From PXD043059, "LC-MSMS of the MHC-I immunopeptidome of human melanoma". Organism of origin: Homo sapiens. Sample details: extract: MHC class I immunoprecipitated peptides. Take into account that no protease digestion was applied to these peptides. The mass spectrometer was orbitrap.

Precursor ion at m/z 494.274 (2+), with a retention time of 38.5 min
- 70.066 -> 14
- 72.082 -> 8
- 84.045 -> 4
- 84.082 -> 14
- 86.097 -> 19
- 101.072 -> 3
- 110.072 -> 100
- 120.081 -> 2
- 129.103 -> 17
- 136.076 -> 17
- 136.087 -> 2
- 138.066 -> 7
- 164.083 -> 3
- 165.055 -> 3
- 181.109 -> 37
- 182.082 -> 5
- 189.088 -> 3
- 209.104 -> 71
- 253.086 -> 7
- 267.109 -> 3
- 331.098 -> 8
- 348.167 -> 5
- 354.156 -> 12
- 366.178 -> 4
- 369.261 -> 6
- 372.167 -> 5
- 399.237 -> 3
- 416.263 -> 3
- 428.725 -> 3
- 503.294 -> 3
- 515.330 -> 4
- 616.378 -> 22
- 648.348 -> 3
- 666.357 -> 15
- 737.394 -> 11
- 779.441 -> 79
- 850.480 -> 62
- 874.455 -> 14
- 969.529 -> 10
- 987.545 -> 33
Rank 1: HAYTVQRL (prob. 99%)
Mods: none; Explained intensity: 75%; Protein match: AP-1 complex subunit gamma-1 (AP1G1, O43747); Species: Homo sapiens; Precursor neutral mass: 986.533 Da
Peak annotations: 110.072 imm(H), 779.441 y6+, 209.104 b2+, 850.480 y7+, 181.109 a2+, 987.545 p+, 616.378 y5+, 86.097 imm(L/I), 136.076 imm(Y), 354.156 b3-H2O+, 72.082 imm(V), 372.167 b3+, 515.330 y4+, 84.045 imm(Q-NH3), 428.725 b7++, 399.237 y3-NH3+, 101.072 imm(Q), 416.263 y3+